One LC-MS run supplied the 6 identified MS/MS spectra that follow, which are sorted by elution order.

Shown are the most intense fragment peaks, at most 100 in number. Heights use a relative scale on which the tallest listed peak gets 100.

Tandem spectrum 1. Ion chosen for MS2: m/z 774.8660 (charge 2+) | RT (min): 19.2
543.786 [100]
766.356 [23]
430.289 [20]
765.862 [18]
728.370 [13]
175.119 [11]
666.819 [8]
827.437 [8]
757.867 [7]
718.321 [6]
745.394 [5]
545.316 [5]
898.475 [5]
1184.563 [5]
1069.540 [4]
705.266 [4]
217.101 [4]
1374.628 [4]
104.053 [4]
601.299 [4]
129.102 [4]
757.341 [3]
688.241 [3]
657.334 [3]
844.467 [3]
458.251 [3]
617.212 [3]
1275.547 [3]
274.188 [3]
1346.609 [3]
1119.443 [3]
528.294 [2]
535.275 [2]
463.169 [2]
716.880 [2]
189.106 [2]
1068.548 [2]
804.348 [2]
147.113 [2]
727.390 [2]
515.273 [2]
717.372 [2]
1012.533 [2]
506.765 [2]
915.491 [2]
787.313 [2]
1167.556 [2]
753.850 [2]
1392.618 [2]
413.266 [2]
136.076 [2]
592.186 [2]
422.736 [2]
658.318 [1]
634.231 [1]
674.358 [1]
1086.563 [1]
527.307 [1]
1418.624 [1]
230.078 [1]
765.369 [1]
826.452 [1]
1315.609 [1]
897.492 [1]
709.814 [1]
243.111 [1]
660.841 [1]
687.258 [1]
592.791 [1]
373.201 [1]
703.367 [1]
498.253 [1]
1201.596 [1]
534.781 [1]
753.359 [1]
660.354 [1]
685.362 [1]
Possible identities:
1. LCMDGNAVAEDRVR, probability 99%
Calculated mass: 1547.7184 Da; Precursor mass error: -0.6 ppm
Peak assignments: 543.786 is y10²⁺, 766.356 is parent-NH3²⁺, 430.289 is y3, 765.862 is parent-H2O²⁺, 728.370 is y6-NH3, 175.119 is y1, 666.819 is y12²⁺, 827.437 is y7-NH3, 718.321 is y13²⁺, 745.394 is y6, 545.316 is y4, 898.475 is y8-NH3, 1184.563 is y11-NH3, 1069.540 is y10-NH3, 705.266 is b7, 217.101 is b2, 1374.628 is b13, 104.053 is imm(M), 601.299 is y11²⁺, 688.241 is b7-NH3, 657.334 is y5-NH3, 844.467 is y7, 458.251 is y8²⁺, 617.212 is b6-NH3, 1275.547 is b12, 274.188 is y2, 1119.443 is b11, 528.294 is y4-NH3, 535.275 is y10-NH3²⁺, 463.169 is b4, 189.106 is a2, 1068.548 is y10-H2O, 727.390 is y6-H2O, 515.273 is y9²⁺, 506.765 is y9-NH3²⁺, 915.491 is y8, 787.313 is b8-NH3, 413.266 is y3-NH3, 422.736 is y7²⁺, 634.231 is b6, 674.358 is y5, 1086.563 is y10, 527.307 is y4-H2O, 1418.624 is y13-NH3, 826.452 is y7-H2O, 1315.609 is y12-NH3, 897.492 is y8-H2O, 709.814 is y13-NH3²⁺, 687.258 is b7-H2O, 592.791 is y11-NH3²⁺, 1201.596 is y11, 534.781 is y10-H2O²⁺

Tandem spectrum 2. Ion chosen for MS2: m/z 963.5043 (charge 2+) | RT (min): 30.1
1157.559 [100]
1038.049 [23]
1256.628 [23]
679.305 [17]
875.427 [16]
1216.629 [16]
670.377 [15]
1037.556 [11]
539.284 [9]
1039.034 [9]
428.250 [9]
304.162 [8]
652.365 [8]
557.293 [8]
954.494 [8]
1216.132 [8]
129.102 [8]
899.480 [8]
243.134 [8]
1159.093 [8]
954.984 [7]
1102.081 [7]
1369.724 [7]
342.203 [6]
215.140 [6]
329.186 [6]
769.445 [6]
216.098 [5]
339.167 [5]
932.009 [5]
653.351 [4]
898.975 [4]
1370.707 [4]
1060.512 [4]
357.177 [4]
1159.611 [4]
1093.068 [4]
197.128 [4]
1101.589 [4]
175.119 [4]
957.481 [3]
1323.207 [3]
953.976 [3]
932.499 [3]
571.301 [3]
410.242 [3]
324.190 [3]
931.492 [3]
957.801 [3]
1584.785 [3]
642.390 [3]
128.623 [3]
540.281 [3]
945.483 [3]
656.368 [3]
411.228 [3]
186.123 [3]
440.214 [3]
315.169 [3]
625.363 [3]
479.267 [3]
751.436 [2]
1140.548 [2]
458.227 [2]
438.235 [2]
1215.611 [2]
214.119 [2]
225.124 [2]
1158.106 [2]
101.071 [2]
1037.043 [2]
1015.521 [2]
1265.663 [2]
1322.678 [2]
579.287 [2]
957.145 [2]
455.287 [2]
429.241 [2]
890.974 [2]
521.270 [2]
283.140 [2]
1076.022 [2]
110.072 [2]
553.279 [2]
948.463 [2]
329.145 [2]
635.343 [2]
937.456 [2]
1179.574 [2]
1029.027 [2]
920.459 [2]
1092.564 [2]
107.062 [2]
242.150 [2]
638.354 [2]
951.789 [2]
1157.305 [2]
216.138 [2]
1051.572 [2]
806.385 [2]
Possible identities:
1. ELVSQIVPGQPVPYDER, probability 99%
Calculated mass: 1924.9894 Da; Precursor mass error: +2.4 ppm
Peak assignments: 1157.559 is y10, 1256.628 is y11, 679.305 is y5, 875.427 is y7, 670.377 is b6, 539.284 is b5-H2O, 428.250 is internal-LVSQ, 304.162 is y2, 652.365 is b6-H2O, 557.293 is b5, 954.494 is parent-H2O²⁺, 899.480 is y16²⁺ iso1, 243.134 is b2, 954.984 is parent-NH3²⁺, 1369.724 is y12, 342.203 is b3, 215.140 is a2, 769.445 is b7, 216.098 is internal-SQ, 653.351 is b6-NH3, 898.975 is y16²⁺, 1060.512 is y9, 197.128 is internal-VP, 175.119 is y1, 324.190 is b3-H2O, 411.228 is b4-H2O, 315.169 is internal-VSQ, 751.436 is b7-H2O, 225.124 is b2-H2O, 101.071 is imm(Q), 579.287 is y10²⁺, 283.140 is internal-PGQ, 242.150 is internal-QI, 1051.572 is b10

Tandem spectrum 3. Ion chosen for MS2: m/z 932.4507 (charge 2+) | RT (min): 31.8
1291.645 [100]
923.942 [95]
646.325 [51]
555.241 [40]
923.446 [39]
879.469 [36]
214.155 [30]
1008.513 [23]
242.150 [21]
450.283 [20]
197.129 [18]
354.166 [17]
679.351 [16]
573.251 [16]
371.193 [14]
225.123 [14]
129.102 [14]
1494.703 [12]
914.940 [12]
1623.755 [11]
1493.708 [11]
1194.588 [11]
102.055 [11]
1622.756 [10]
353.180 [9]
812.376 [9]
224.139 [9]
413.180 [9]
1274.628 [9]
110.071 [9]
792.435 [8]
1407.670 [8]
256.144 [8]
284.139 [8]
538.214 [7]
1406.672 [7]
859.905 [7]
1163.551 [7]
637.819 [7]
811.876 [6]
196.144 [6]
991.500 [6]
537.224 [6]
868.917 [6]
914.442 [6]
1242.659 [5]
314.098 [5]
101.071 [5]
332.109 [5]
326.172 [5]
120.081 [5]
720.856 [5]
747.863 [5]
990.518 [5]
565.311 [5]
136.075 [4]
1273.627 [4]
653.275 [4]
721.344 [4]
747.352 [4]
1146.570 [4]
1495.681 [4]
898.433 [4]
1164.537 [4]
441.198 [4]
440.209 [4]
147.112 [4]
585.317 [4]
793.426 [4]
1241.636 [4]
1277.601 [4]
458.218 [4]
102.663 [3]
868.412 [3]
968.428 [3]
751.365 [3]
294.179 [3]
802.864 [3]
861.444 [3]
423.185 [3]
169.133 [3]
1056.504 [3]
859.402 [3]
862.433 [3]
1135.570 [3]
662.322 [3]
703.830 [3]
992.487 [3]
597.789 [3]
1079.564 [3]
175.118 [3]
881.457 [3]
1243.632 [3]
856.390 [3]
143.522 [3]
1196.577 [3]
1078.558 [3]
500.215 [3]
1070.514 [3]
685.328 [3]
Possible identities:
1. QLESDPWESINDRFK, probability 99%
Calculated mass: 1862.8799 Da; Precursor mass error: +3.7 ppm
Peak assignments: 1291.645 is y10, 923.942 is parent-NH3²⁺, 646.325 is y10²⁺, 555.241 is b5-H2O, 923.446 is parent-H2O²⁺, 879.469 is y7, 214.155 is a2, 1008.513 is y8, 242.150 is b2, 450.283 is y3, 354.166 is b3-NH3, 679.351 is y5, 573.251 is b5, 371.193 is b3, 225.123 is b2-NH3, 129.102 is y1-H2O, 1494.703 is y12 iso1, 1623.755 is y13 iso1, 1493.708 is y12, 1194.588 is y9, 102.055 is imm(E), 1622.756 is y13, 353.180 is b3-H2O, 812.376 is y13²⁺ iso1, 224.139 is b2-H2O, 413.180 is internal-PWE, 1274.628 is y10-NH3, 792.435 is y6, 1407.670 is y11 iso1, 256.144 is internal-PW-CO, 284.139 is internal-PW, 1406.672 is y11, 859.905 is y14-NH3²⁺, 637.819 is y10-NH3²⁺, 811.876 is y13²⁺, 868.917 is y14²⁺ iso1, 314.098 is internal-ESD-H2O, 101.071 is a1, 332.109 is internal-ESD, 120.081 is imm(F), 565.311 is y4, 1273.627 is y10-H2O, 653.275 is b6-NH3, 747.352 is y12²⁺, 441.198 is b4-NH3, 440.209 is b4-H2O, 147.112 is y1, 458.218 is b4, 868.412 is y14²⁺, 294.179 is y2, 802.864 is y13-H2O²⁺, 859.402 is b14²⁺, 862.433 is y7-NH3, 662.322 is y5-NH3, 703.830 is y11²⁺, 856.390 is b7, 500.215 is internal-PWES

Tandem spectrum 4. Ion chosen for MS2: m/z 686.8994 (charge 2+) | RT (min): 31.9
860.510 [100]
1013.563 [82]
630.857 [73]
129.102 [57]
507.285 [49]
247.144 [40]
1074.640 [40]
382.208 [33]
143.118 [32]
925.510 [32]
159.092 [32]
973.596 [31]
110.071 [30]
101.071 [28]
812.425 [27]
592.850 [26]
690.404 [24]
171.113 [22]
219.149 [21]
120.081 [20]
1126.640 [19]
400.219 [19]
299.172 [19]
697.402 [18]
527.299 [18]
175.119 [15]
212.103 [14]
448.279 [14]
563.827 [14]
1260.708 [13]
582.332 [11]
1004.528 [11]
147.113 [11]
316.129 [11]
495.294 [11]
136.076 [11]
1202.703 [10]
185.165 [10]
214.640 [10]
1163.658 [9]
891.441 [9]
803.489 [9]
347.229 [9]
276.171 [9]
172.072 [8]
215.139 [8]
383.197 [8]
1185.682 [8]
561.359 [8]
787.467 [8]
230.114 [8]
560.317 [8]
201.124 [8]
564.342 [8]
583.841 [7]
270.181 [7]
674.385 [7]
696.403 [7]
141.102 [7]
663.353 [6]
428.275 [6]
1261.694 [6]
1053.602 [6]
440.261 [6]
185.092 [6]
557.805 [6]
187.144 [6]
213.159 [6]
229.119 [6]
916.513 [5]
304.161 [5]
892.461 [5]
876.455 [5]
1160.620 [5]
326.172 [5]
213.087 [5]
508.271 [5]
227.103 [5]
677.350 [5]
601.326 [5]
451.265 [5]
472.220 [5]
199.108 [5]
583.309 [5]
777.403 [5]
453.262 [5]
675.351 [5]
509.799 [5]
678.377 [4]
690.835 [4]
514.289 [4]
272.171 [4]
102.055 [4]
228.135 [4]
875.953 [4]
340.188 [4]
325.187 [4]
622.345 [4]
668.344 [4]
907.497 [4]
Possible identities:
1. VFIPELLKEER, probability 99%
Calculated mass: 1371.7762 Da; Precursor mass error: +5.9 ppm
Peak assignments: 1013.563 is y8, 507.285 is y8²⁺, 247.144 is b2, 219.149 is a2, 120.081 is imm(F), 1126.640 is y9, 175.119 is y1, 563.827 is y9²⁺, 787.467 is y6, 674.385 is y5, 916.513 is y7, 304.161 is y2, 678.377 is parent-NH3²⁺, 102.055 is imm(E), 340.188 is internal-IPE

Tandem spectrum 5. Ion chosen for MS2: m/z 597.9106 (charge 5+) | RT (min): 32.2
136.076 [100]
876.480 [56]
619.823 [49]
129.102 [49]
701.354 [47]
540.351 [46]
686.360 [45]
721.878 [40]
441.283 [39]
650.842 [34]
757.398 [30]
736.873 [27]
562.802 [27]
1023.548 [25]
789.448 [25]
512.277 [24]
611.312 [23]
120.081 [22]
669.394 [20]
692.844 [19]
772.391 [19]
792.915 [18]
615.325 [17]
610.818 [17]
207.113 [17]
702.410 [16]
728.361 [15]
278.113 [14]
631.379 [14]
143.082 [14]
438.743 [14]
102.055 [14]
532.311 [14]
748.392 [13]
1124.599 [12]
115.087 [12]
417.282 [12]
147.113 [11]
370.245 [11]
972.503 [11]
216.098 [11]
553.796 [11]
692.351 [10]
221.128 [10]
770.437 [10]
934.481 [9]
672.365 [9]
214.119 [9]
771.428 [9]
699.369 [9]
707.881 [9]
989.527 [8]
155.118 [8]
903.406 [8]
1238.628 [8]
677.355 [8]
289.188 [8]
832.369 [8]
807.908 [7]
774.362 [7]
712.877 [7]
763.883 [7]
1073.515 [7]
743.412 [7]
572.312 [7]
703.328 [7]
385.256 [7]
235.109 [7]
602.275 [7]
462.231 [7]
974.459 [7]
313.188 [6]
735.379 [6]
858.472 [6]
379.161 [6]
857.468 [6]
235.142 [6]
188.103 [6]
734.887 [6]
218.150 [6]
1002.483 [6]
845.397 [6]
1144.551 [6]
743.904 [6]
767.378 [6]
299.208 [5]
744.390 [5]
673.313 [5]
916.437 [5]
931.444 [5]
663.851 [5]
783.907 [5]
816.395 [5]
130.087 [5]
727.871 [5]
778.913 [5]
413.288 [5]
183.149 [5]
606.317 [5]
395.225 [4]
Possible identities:
1. KVAAAVETSDKEAAAAAYNTFSSAVDKAAK, probability 99%
Calculated mass: 2984.5091 Da; Precursor mass error: +2.5 ppm
Peak assignments: 136.076 is imm(Y), 876.480 is y9, 619.823 is y12²⁺, 129.102 is y1-H2O, 701.354 is y13²⁺, 540.351 is b6, 686.360 is b14²⁺, 721.878 is b15²⁺, 441.283 is b5, 650.842 is b13²⁺, 757.398 is b16²⁺, 736.873 is y14²⁺, 562.802 is y11²⁺, 1023.548 is y10, 789.448 is y8, 512.277 is y10²⁺, 611.312 is y12-NH3²⁺, 120.081 is imm(F), 669.394 is b7, 692.844 is y13-NH3²⁺, 772.391 is y15²⁺, 792.915 is b17²⁺, 615.325 is b12²⁺, 610.818 is y12-H2O²⁺, 207.113 is internal-AY-CO, 702.410 is y7, 728.361 is y14-NH3²⁺, 278.113 is internal-YN, 631.379 is y6, 143.082 is internal-AA, 438.743 is y9²⁺, 102.055 is imm(E), 532.311 is y5, 748.392 is b16-H2O²⁺, 1124.599 is y11, 115.087 is internal-AA-CO, 417.282 is y4, 147.113 is y1, 370.245 is b4, 972.503 is b10, 216.098 is internal-NT, 553.796 is y11-H2O²⁺, 692.351 is y13-H2O²⁺, 770.437 is b8, 214.119 is internal-AAA, 1238.628 is y12, 677.355 is b14-H2O²⁺, 289.188 is y3, 807.908 is y16²⁺, 712.877 is b15-H2O²⁺, 763.883 is y15-NH3²⁺, 235.109 is internal-AY, 313.188 is internal-VAAA, 858.472 is y9-H2O, 379.161 is internal-YNT, 857.468 is b9, 188.103 is internal-NT-CO, 218.150 is y2, 299.208 is b3, 783.907 is b17-H2O²⁺, 130.087 is y1-NH3, 727.871 is y14-H2O²⁺, 413.288 is a5, 606.317 is b12-H2O²⁺, 395.225 is y8²⁺

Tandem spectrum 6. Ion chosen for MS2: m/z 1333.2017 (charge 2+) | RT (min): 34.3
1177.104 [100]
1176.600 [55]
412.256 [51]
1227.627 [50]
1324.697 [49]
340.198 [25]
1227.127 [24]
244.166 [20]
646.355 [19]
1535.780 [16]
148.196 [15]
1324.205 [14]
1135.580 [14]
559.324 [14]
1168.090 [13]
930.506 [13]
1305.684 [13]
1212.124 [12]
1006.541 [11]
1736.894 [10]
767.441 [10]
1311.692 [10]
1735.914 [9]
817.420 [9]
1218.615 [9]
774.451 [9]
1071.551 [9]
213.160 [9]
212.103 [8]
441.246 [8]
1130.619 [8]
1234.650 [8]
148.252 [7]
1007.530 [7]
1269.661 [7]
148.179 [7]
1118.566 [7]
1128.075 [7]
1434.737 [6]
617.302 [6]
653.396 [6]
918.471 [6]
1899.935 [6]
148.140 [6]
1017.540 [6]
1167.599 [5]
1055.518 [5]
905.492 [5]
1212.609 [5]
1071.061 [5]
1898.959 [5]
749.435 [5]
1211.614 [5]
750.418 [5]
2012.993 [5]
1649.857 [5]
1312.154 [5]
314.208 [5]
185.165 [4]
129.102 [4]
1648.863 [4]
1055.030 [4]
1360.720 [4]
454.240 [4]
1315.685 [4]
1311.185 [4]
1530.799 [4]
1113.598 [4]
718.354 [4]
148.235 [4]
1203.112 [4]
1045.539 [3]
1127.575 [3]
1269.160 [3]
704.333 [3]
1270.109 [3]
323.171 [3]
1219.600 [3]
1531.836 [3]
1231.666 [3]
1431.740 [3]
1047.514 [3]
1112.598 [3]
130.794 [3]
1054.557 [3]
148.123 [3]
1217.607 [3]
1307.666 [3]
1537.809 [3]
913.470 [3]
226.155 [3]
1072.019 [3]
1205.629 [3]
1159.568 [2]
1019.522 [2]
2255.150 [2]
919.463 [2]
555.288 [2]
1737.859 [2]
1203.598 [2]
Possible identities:
1. LVTPNKNYSITEAVETMKSFPAPK, probability 99%
Calculated mass: 2664.3833 Da; Precursor mass error: +2.1 ppm
Peak assignments: 1177.104 is y21²⁺ iso1, 1176.600 is y21²⁺, 412.256 is y4, 1227.627 is y22²⁺ iso1, 1324.697 is parent-NH3²⁺, 340.198 is internal-PNK, 1227.127 is y22²⁺, 244.166 is y2, 646.355 is y6, 1535.780 is y14, 1324.205 is parent-H2O²⁺, 1135.580 is y10, 559.324 is y5, 1168.090 is y21-NH3²⁺, 930.506 is b8, 1305.684 is y12, 1212.124 is b22²⁺ iso1, 1006.541 is y9, 767.441 is b7, 1218.615 is y22-NH3²⁺, 774.451 is y7, 213.160 is b2, 212.103 is internal-PN, 441.246 is internal-TPNK, 1130.619 is b10, 1234.650 is y11, 1118.566 is y10-NH3, 1128.075 is y20²⁺, 1434.737 is y13, 617.302 is internal-PNKNY, 653.396 is b6, 1017.540 is b9, 1167.599 is b21-NH3²⁺, 905.492 is y8, 1071.061 is y19²⁺, 1898.959 is y17, 749.435 is b7-H2O, 1211.614 is b22²⁺, 750.418 is b7-NH3, 2012.993 is y18, 1649.857 is y15 iso1, 314.208 is b3, 185.165 is a2, 129.102 is y1-H2O, 1648.863 is y15, 1360.720 is b12, 454.240 is internal-PNKN, 1113.598 is b10-NH3, 1203.112 is b22-NH3²⁺, 1045.539 is b19-NH3²⁺, 1127.575 is b20²⁺, 704.333 is internal-PNKNYS, 1231.666 is b11, 1431.740 is b13, 913.470 is b8-NH3, 226.155 is y2-H2O, 2255.150 is y20

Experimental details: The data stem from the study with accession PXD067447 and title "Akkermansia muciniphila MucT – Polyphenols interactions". The sample was taken from Akkermansia muciniphila ATCC BAA-835. Sample conditions: strain: MucT (ATCC BAA-835); material: cells; medium: basal medium; treatment: vehicle control; time: 21 h. For digestion, trypsin was used. Run on Orbitrap Exploris 480, fragmented with HCD.